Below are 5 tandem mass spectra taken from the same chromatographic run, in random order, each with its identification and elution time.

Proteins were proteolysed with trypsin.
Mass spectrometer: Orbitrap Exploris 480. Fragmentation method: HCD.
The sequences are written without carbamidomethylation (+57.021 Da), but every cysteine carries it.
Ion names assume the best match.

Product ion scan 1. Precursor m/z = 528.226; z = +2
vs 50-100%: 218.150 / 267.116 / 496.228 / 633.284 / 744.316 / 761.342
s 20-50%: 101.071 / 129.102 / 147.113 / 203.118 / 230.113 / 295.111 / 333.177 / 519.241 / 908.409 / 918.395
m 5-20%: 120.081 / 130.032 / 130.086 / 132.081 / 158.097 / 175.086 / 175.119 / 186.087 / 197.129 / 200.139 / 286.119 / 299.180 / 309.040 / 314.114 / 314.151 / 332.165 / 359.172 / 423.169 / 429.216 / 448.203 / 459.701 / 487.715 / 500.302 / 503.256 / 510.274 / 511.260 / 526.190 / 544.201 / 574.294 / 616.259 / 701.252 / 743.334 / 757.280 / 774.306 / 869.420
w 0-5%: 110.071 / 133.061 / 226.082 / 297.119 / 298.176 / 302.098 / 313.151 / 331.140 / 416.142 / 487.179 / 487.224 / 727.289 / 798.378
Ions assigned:
101.071 → imm(Q)
120.081 → imm(F)
129.102 → y1-H2O
130.086 → y1-NH3
147.113 → y1
186.087 → int(NA)
200.139 → y2-H2O
218.150 → y2
267.116 → a2
295.111 → b2
302.098 → int(ADD)
333.177 → y3
359.172 → b3-CH4SO
416.142 → int(NADD)
423.169 → b3
448.203 → y4
496.228 → p-CH4SO^2+
519.241 → y5
616.259 → y6-NH3
633.284 → y6
743.334 → y7-H2O
744.316 → y7-NH3
761.342 → y7
774.306 → b7-CH4SO
908.409 → y8
Top candidate: M(ox)FQNADDAK
Confidence: 99%
tR = 9.5 min

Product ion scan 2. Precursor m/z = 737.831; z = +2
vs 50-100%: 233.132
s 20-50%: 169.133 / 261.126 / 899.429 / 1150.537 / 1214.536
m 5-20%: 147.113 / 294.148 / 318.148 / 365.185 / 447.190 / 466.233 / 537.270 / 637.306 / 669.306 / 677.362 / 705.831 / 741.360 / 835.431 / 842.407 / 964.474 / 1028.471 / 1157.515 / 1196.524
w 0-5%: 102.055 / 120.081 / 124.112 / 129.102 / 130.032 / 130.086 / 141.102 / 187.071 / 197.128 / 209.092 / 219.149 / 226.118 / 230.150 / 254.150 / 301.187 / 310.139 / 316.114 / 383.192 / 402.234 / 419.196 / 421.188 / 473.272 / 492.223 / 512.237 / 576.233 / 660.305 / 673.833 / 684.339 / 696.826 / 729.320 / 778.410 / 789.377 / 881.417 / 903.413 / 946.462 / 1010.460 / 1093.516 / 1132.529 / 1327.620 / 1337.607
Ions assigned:
102.055 → imm(E)
120.081 → imm(F)
129.102 → y1-H2O
130.086 → y1-NH3
147.113 → y1
187.071 → int(GE)
197.128 → b2-CH4SO
230.150 → y2-CH4SO
233.132 → a2
254.150 → b3-CH4SO
261.126 → b2
294.148 → y2
301.187 → y3-CH4SO
316.114 → int(GEE)
318.148 → b3
365.185 → y3
383.192 → b4-CH4SO
402.234 → y4-CH4SO
419.196 → a4
447.190 → b4
466.233 → y4
473.272 → y5-CH4SO
512.237 → b5-CH4SO
537.270 → y5
576.233 → b5
677.362 → y7-CH4SO
684.339 → y6
705.831 → p-CH4SO^2+
729.320 → p-NH3^2+
741.360 → y7
778.410 → y8-CH4SO
835.431 → y9-CH4SO
842.407 → y8
881.417 → y9-H2O
899.429 → y9
964.474 → y10-CH4SO
1010.460 → y10-H2O
1028.471 → y10
1093.516 → y11-CH4SO
1150.537 → y12-CH4SO
1157.515 → y11
1196.524 → y12-H2O
1214.536 → y12
1327.620 → y13
Top candidate: M(ox)IGEEGTGFATAM(ox)K
Confidence: 99%
tR = 25.7 min

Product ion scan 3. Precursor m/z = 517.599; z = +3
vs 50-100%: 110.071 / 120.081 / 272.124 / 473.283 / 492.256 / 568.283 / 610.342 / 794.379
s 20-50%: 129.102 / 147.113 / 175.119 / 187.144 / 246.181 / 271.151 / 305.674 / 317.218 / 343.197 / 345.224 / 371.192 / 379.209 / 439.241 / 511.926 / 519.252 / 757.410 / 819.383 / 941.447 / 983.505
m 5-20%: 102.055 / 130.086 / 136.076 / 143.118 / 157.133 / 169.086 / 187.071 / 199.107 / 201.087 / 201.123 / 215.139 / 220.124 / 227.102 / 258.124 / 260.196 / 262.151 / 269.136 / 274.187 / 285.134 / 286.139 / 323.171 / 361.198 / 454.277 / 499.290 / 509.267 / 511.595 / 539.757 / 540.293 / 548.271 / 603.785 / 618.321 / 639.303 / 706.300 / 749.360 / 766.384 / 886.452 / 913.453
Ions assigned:
102.055 → imm(E)
110.071 → imm(H)
120.081 → imm(F)
175.119 → y1
199.107 → int(EP-CO)
201.087 → int(AE)
220.124 → b4^2+
227.102 → int(EP)
271.151 → b2
274.187 → y2
285.134 → int(FH)
305.674 → y5^2+
345.224 → y3
379.209 → y6^2+
439.241 → b4
473.283 → y4
492.256 → y8^2+
511.595 → p-H2O^3+
511.926 → p-NH3^3+
539.757 → b9^2+
568.283 → b5
603.785 → b10^2+
610.342 → y5
639.303 → b11^2+
757.410 → y6
766.384 → a7
794.379 → b7
886.452 → y7
913.453 → a8
941.447 → b8
983.505 → y8
Top candidate: RNPAEPEFHQAVR
Confidence: 99%
tR = 18.6 min

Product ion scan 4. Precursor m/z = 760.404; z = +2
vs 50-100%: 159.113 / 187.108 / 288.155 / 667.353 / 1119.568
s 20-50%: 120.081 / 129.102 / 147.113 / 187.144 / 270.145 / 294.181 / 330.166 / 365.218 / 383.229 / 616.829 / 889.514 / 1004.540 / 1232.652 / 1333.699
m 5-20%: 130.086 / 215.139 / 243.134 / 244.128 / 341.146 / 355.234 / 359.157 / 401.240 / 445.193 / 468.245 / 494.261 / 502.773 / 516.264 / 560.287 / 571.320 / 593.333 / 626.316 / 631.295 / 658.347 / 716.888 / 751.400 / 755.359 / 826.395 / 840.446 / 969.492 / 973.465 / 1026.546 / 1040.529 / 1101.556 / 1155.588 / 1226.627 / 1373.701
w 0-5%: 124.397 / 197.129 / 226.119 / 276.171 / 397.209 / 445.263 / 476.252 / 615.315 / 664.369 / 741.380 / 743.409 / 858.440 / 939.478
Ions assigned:
120.081 → imm(F)
129.102 → y1-H2O
130.086 → y1-NH3
147.113 → y1
159.113 → a2
187.108 → b2
187.144 → int(TI-CO)
197.129 → int(TI-H2O)
215.139 → int(TI)
244.128 → int(DK)
270.145 → b3-H2O
276.171 → y2-H2O
288.155 → b3
294.181 → y2
330.166 → int(TID)
359.157 → int(DDK)
365.218 → y3
383.229 → b4-H2O
397.209 → int(PAID)
401.240 → b4
445.193 → int(TIDD)
445.263 → y8^2+
468.245 → int(PAIDA)
494.261 → y9-NH3^2+
502.773 → y9^2+
516.264 → b5
560.287 → y10^2+
593.333 → y5
615.315 → int(PAIDAF)
616.829 → y11^2+
631.295 → b6
658.347 → y12-H2O^2+
664.369 → y6
667.353 → y12^2+
716.888 → y13^2+
741.380 → b7-H2O
743.409 → y7-H2O
751.400 → p-H2O^2+
889.514 → y8
1004.540 → y9
1101.556 → y10-H2O
1119.568 → y10
1155.588 → b11
1226.627 → b12
1232.652 → y11
1333.699 → y12
1373.701 → b13
Top candidate: SVTIDDKPAIDAFK
Confidence: 99%
tR = 34.0 min

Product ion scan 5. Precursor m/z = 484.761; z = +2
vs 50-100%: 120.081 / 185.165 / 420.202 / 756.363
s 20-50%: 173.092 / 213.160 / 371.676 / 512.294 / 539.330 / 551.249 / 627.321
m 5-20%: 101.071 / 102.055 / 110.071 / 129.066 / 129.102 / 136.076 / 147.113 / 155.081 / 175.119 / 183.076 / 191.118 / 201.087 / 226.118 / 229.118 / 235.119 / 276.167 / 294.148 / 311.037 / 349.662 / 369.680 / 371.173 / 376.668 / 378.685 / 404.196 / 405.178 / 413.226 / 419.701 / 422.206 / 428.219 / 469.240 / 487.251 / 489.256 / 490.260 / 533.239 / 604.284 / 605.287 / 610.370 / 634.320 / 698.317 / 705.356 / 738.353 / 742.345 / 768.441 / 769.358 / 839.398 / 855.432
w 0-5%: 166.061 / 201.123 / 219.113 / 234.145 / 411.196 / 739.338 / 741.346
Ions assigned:
102.055 → imm(E)
110.071 → imm(H)
175.119 → y1
185.165 → a2
213.160 → b2
276.167 → y2
369.680 → y6-H2O^2+
378.685 → y6^2+
413.226 → y3
428.219 → y7^2+
512.294 → y4
627.321 → y5
738.353 → y6-H2O
739.338 → y6-NH3
756.363 → y6
855.432 → y7
Top candidate: LVEDVHTR
Confidence: 99%
tR = 11.7 min